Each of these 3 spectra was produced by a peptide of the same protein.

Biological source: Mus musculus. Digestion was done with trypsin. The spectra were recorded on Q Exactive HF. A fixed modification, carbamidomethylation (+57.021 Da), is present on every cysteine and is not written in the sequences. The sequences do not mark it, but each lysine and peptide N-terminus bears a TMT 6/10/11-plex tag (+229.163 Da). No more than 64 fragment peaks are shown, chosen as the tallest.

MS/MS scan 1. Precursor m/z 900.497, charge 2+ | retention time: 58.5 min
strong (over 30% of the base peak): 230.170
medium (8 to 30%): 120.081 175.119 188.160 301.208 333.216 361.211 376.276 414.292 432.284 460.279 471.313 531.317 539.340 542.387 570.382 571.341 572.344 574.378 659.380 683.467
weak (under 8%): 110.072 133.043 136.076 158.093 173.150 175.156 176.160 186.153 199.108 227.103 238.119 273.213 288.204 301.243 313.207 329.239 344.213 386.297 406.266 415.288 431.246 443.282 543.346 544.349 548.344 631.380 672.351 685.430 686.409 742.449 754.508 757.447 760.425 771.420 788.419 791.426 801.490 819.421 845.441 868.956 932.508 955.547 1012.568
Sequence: MVAQEGPTAFYK
Confidence: 0.99
Peak identities: [(230.170, "whole tag"), (376.276, "y1"), (361.211, "b1"), (460.279, "b2"), (531.317, "b3"), (659.380, "b4"), (333.216, "a1"), (539.340, "y2"), (120.081, "immonium F"), (432.284, "a2"), (686.409, "y3"), (788.419, "b5"), (845.441, "b6"), (1012.568, "y7"), (631.380, "a4"), (757.447, "y4"), (955.547, "y6"), (136.076, "immonium Y"), (760.425, "a5")]

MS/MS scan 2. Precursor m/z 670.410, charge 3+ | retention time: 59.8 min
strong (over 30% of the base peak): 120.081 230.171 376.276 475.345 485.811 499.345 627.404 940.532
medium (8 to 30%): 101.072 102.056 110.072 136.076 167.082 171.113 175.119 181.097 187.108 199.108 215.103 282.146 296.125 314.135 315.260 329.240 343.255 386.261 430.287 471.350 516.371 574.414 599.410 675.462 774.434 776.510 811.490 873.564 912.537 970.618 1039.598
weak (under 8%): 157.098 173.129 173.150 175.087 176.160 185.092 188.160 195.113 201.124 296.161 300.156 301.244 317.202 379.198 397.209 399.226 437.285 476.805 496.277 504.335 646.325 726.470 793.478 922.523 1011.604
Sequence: VGLQPSEVPPTTVVK
Confidence: 0.99
Peak identities: [(627.404, "b4"), (230.171, "whole tag"), (376.276, "y1"), (475.345, "y2"), (940.532, "b7"), (499.345, "b3"), (485.811, "y7^2+"), (675.462, "y4"), (386.261, "b2"), (574.414, "y3"), (873.564, "y6"), (912.537, "a7"), (776.510, "y5"), (970.618, "y7"), (599.410, "a4"), (296.125, "int(PSE-18)"), (329.240, "b1"), (167.082, "int(PS-18)"), (471.350, "a3"), (171.113, "int(GL)"), (102.056, "immonium E"), (811.490, "b6"), (101.072, "immonium Q"), (282.146, "int(PTT-18)"), (199.108, "int(PT)"), (314.135, "int(PSE)"), (181.097, "int(PT-18)"), (1039.598, "b8"), (185.092, "int(PS)"), (301.244, "a1"), (201.124, "int(TV)"), (437.285, "y6^2+"), (195.113, "int(PP)"), (296.161, "int(PPT)"), (496.277, "int(PPTTV)"), (173.129, "int(TV-28)"), (922.523, "b7-18"), (793.478, "b6-18"), (397.209, "int(PPTT)"), (1011.604, "a8"), (300.156, "int(PTT)"), (399.226, "int(PTTV)"), (157.098, "int(PS-28)"), (476.805, "y7-18^2+")]

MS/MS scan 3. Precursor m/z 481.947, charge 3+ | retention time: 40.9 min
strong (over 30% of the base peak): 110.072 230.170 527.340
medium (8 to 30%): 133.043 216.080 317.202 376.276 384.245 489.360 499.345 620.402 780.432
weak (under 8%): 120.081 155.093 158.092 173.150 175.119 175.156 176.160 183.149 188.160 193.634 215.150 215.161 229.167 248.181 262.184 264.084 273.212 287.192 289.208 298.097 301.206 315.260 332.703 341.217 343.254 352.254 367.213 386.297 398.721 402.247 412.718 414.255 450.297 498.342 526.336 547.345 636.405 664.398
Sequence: SPLHCMLK
Confidence: 0.99
Peak identities: [(110.072, "immonium H"), (527.340, "b3"), (230.170, "whole tag"), (499.345, "a3"), (376.276, "y1"), (317.202, "b1"), (489.360, "y2"), (620.402, "y3"), (780.432, "y4"), (133.043, "immonium C(cam)"), (332.703, "b4^2+"), (664.398, "b4"), (414.255, "b2"), (636.405, "a4"), (289.208, "a1"), (412.718, "b5^2+"), (298.097, "int(HC)")]

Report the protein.
Putative mitochondrial transporter UCP3 (Ucp3, P56501).

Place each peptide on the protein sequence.
VGLQPSEVPPTTVVK (2-16), SPLHCMLK (251-258), MVAQEGPTAFYK (259-270).

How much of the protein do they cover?
35 of 308 residues; coverage 11%.